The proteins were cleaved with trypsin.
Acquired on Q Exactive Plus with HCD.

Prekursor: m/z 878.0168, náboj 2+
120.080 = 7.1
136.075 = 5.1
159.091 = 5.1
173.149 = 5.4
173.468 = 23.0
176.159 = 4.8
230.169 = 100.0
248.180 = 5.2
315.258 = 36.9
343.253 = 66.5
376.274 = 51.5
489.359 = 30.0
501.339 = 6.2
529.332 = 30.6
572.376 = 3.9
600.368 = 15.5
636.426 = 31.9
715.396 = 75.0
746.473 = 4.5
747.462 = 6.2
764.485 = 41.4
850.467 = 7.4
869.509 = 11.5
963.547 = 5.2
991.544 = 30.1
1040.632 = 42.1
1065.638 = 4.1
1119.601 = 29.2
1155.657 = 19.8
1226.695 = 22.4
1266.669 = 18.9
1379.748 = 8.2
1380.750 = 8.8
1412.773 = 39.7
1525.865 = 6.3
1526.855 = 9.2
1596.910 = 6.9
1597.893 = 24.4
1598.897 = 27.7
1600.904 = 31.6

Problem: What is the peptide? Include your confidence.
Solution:
#1 [+229.1629]-IWADYIQFLK[+229.1629] [99%]

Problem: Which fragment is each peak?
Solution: imm. F (120.080), imm. Y (136.075), imm. W (159.091), whole tag (230.169), a1 (315.258), b1 (343.253), y1 (376.274), y2 (489.359), a2 (501.339), b2 (529.332), a3 (572.376), b3 (600.368), y3 (636.426), b4 (715.396), y4-18 (746.473), y4-17 (747.462), y4 (764.485), a6 (963.547), b6 (991.544), y6 (1040.632), b7 (1119.601), y7 (1155.657), y8 (1226.695), b8 (1266.669), b9 (1379.748), b9 13C (1380.750), y9 (1412.773)

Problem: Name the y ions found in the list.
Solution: y1, y2, y3, y4, y6, y7, y8 and y9.